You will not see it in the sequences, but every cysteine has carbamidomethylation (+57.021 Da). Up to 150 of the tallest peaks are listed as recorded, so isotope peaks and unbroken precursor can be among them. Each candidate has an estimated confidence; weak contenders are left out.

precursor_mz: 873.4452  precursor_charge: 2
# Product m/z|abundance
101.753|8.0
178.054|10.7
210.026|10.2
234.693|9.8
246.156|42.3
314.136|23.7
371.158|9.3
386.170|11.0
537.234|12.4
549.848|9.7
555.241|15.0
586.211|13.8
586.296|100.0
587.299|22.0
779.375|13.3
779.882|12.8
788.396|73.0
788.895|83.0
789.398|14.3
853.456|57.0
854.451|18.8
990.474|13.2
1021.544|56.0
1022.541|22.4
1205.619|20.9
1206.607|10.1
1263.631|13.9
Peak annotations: y2 = 246.156, y6 = 586.296, y9 = 853.456, y11 = 1021.544, y13 = 1205.619, y17(2+) = 788.396, internal-PTD = 314.136, internal-PTDG = 371.158, internal-PTDGPS = 555.241, y6 iso1 = 587.299, y17(2+) iso1 = 788.895, y17(2+) iso2 = 789.398, y11 iso1 = 1022.541
Assignment: VAPTDGPSPAPAVPGADAR (90%)
PTMs: none | Molecular formula: C75H120N22O26 | Error: +0.8 ppm | Explained intensity: 76% | Backbone bonds with an ion: 6 of 18 | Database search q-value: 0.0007 | Protein match: Ribonuclease (AXG93_1027s1120, A0A176W327) | Residues: 464-482 | Taxon: Marchantia polymorpha | Precursor neutral mass: 1744.876 Da | Residues the ladder does not order: V1-A2, P3-G6, P7-S8, P9-A10, P11-V13, P14-D17, A18-R19

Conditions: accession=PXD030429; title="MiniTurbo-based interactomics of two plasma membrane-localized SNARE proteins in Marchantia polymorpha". The analysed material came from Marchantia polymorpha. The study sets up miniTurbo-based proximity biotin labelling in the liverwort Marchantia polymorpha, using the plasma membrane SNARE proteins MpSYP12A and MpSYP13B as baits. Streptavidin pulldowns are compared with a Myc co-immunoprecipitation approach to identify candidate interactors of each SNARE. Peptides were generated by digestion with trypsin. These are HCD spectra acquired on Q Exactive.